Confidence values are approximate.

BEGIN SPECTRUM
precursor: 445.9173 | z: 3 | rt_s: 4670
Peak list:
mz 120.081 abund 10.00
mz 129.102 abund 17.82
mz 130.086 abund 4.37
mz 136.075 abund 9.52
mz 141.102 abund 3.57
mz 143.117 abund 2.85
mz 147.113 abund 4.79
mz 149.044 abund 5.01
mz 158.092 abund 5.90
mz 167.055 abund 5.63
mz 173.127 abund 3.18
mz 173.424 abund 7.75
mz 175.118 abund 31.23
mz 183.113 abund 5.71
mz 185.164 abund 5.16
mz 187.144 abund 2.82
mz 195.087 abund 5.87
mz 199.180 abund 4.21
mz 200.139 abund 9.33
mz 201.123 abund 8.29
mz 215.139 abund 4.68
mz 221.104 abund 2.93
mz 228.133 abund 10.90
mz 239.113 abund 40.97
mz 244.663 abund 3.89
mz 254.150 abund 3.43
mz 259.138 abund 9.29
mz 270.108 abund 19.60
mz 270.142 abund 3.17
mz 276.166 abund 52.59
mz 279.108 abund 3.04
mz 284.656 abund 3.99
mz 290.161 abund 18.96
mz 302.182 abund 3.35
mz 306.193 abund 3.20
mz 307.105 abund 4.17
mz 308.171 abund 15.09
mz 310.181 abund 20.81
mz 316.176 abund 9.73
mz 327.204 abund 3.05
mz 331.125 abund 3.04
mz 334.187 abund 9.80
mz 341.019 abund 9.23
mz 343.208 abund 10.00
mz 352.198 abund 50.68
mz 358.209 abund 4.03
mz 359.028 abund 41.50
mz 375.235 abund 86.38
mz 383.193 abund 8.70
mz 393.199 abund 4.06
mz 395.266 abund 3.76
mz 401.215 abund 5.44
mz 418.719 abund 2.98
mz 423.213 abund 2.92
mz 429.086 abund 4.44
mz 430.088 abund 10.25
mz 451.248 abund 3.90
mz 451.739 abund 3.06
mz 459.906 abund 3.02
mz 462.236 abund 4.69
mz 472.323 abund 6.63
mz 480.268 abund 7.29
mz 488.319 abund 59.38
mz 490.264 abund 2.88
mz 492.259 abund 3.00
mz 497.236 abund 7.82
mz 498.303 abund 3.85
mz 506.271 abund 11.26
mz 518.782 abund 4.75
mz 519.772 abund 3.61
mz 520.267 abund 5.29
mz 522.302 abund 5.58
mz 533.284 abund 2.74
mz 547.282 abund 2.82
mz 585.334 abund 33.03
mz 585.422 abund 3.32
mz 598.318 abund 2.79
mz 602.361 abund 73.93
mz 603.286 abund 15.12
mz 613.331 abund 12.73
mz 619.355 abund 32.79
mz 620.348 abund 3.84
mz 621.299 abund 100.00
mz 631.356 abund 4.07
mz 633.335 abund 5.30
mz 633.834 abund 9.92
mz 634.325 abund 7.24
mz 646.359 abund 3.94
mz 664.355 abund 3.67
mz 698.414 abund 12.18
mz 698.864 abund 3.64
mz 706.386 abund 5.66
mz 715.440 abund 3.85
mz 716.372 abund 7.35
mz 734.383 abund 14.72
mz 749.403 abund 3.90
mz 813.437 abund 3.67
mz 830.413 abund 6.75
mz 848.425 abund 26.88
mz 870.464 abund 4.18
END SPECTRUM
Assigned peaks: y1 175.118 | y2 276.166 | y3 375.235 | y4 488.319 | y4^2 244.663 | y5 602.361 | y6 715.440 | b2 239.113 | b3 352.198 | b5 506.271 | b6 621.299 | b7 734.383 | b8 848.425 | y1-NH3 158.092 | y2-NH3 259.138 | y3-NH3 358.209 | y5-NH3 585.334 | y6-NH3 698.414 | y8-NH3 870.464 | b2-H2O 221.104 | b3-H2O 334.187 | b6-H2O 603.286 | b7-H2O 716.372 | b8-H2O 830.413 | a7 706.386 | internal VT-CO 173.127 | internal VT-H2O 183.113 | internal TI-CO 187.144 | internal LN-CO 200.139 | internal VT 201.123 | internal TI 215.139 | internal LN 228.133 | internal PGD 270.108 | internal NLV 327.204 | internal IPGD 383.193 | internal PGDLN 497.236
Best candidate: HTIPGDLNLVTR [very high]
Elemental formula: C58H98N18O18
Monoisotopic mass: 1334.7306 Da
Matched intensity: 63%
Cleavages seen: 9 of 11
Taxon: [Clostridium] asparagiforme

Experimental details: Anaerobic cultures treated 4 h with 50 µM urolithin M6 or DMSO; cells pelleted, PBS-washed, sonicated in Tris/NaCl lysis buffer with protease inhibitors; soluble proteins analysed by untargeted LC-MS/MS on an Orbitrap Fusion. Sample details: material: cell lysate; treatment: vehicle (DMSO); time: 4 h. Enzyme used for proteolysis: trypsin. The instrument in this experiment was Orbitrap Fusion.